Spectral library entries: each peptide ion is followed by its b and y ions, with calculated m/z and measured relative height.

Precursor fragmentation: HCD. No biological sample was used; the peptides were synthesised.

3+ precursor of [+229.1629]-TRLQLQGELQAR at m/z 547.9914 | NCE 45
175.119 <1000>(y1)  244.163 <296>(b2^2+)  246.156 <194>(y2)  300.705 <31>(b3^2+)  331.218 <163>(b1)  364.734 <204>(b4^2+)  374.215 <184>(y3)  421.276 <92>(b5^2+)
485.306 <306>(b6^2+)  487.299 <459>(y4)  513.817 <418>(b7^2+)  578.328 <1000>(y10^2+)  600.403 <357>(b3)  616.341 <122>(y5)  634.880 <102>(b9^2+)  673.363 <643>(y6)
698.909 <41>(b10^2+)  728.462 <92>(b4)  801.421 <337>(y7)  841.546 <61>(b5)  914.505 <275>(y8)  1026.626 <92>(b7)  1042.564 <163>(y9)  1155.648 <296>(y10)
1268.752 <20>(b9)

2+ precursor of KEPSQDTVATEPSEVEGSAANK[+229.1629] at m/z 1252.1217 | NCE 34
376.276 <560>(y1)  490.319 <480>(y2)  561.356 <430>(y3)  570.288 <20>(b5)  632.393 <280>(y4)  719.425 <150>(y5)  776.446 <640>(y6)  905.489 <360>(y7)
1004.557 <240>(y8)  1133.600 <80>(y9)  1186.559 <650>(b11)  1220.632 <50>(y10)  1283.611 <30>(b12)  1317.685 <1000>(y11)  1370.643 <30>(b13)  1446.727 <120>(y12)
1499.686 <70>(b14)  1547.775 <170>(y13)  1598.754 <30>(b15)  1618.812 <180>(y14)  1717.881 <80>(y15)  1727.797 <50>(b16)

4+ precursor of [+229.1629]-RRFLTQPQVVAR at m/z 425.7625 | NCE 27
173.116 <10>(y3^2+)  175.119 <140>(y1)  246.156 <200>(y2)  301.862 <30>(b5^3+)  344.549 <320>(b6^3+)  345.224 <650>(y3)  376.900 <160>(b7^3+)  419.586 <340>(b8^3+)
444.293 <840>(y4)  452.290 <70>(b5^2+)  516.319 <1000>(b6^2+)  564.846 <90>(b7^2+)  572.352 <170>(y5)  628.875 <510>(b8^2+)  669.404 <110>(y6)  678.409 <70>(b9^2+)

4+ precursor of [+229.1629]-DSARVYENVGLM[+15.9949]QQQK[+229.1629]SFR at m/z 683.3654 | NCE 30
175.119 <500>(y1)  330.187 <500>(b4^2+)  345.197 <250>(b1)  525.775 <500>(b7^2+)  582.796 <500>(b8^2+)  632.330 <500>(b9^2+)  660.841 <1000>(b10^2+)  717.383 <500>(b11^2+)
774.747 <250>(b16^3+)